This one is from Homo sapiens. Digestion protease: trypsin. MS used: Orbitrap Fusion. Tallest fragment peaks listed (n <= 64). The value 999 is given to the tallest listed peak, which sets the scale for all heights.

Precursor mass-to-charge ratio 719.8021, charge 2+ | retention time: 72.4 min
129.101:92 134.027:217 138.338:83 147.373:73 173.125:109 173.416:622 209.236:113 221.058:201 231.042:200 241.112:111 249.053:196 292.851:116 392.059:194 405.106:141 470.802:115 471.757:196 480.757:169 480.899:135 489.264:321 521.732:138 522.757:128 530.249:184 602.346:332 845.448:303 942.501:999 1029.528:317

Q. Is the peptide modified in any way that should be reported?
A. Yes, the peptide bears carboxymethylation on C1 and carboxymethylation on C3.

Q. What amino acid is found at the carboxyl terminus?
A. K = lysine.

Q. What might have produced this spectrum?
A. C(cm)SC(cm)SPGWIGDGIK
Confidence: 99%

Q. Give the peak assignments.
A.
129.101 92 y1-H2O
134.027 217 a1
138.338 83 ?
147.373 73 ?
173.125 109 ?
173.416 622 ?
209.236 113 ?
221.058 201 a2
231.042 200 b2-H2O
241.112 111 ?
249.053 196 b2
292.851 116 ?
392.059 194 b3-H2O
405.106 141 ?
470.802 115 ?
471.757 196 y9++
480.757 169 ?
480.899 135 ?
489.264 321 y5
521.732 138 ?
522.757 128 ?
530.249 184 ?
602.346 332 y6
845.448 303 y8
942.501 999 y9
1029.528 317 y10

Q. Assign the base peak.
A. mz=942.501; ion=y9; description=the last 9 residues (PGWIGDGIK), charge 1+